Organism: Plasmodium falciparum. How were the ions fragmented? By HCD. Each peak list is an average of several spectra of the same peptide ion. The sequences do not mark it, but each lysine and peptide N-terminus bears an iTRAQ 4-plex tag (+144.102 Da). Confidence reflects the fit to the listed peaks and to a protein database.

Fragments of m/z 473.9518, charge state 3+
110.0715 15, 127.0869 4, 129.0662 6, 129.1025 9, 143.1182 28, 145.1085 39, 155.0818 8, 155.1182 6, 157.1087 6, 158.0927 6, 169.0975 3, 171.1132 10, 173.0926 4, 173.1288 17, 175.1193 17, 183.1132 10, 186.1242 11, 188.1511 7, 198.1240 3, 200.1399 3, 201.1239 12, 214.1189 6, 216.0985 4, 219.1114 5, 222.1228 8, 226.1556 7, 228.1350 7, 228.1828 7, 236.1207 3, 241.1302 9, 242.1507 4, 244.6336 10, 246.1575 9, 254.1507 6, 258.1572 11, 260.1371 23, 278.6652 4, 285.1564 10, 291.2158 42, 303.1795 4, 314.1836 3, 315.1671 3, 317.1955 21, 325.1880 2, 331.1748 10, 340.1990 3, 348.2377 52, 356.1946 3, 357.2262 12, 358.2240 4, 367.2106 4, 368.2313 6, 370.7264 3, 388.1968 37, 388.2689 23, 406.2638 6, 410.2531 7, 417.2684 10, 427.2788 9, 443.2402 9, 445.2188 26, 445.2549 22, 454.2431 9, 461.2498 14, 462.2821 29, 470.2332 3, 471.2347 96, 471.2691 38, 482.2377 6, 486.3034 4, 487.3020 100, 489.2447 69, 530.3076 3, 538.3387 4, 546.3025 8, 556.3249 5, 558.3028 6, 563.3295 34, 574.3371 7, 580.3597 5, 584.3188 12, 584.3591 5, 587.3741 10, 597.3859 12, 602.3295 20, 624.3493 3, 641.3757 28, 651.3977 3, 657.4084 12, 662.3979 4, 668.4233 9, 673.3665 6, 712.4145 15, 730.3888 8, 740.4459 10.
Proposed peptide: TAVAVATVTNGK, probability 99%
Monoisotopic mass: 1418.8337 Da
Intensity explained: 32%
Backbone bonds with an ion: 9 of 11
Order taken from the database: V3-A4, V5-A6
Fragment matches: 145.1085: intact tag, 242.1507: int. AVA, 246.1575: b1, 291.2158: y1, 315.1671: int. VTN, 317.1955: b2, 348.2377: y2, 388.2689: a3, 445.2549: y3-NH3, 462.2821: y3, 487.3020: b4, 546.3025: y4-NH3, 563.3295: y4, 657.4084: b6, 662.3979: y5, 740.4459: b7-H2O